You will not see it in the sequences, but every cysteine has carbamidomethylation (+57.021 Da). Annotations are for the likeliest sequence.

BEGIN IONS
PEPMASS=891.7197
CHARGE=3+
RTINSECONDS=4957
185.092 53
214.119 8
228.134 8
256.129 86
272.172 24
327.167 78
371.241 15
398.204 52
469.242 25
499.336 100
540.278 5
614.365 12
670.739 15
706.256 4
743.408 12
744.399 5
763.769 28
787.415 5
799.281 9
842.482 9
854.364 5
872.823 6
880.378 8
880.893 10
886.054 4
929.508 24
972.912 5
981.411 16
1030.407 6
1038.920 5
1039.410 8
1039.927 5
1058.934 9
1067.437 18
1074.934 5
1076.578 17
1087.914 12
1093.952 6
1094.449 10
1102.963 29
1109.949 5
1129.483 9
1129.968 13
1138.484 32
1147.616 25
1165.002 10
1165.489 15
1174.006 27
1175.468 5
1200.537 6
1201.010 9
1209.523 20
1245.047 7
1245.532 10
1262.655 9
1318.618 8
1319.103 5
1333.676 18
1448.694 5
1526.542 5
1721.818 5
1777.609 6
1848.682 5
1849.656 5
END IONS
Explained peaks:
y4: 499.336
y5: 614.365
y6: 743.408
y7: 842.482
y8: 929.508
y9: 1076.578
y10: 1147.616
y12: 1333.676
y13: 1448.694
y15: 1721.818
b3: 214.119
b16: 1526.542
b11-H3PO4: 854.364
precursor-NH3(3+): 886.054
Ranking:
#1 AAAAAAAGDS[+79.9663]DSWDADAFSVEDPVRK	low, 45%
#2 AAAAAAAGDSDS[+79.9663]WDADAFSVEDPVRK	very low, 5%
The doubt is over which residue is modified.
Neutral mass: 2672.137 Da

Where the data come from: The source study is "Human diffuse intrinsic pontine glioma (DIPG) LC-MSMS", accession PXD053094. This sample is of Homo sapiens origin. The sample: material: anti-Flag immunoprecipitate from whole-cell lysate; extract: Flag affinity pull-down, SDS-PAGE gel bands. Peptides were generated by digestion with trypsin. The peptide ions were fragmented by HCD; the mass spectrometer was Q Exactive HF.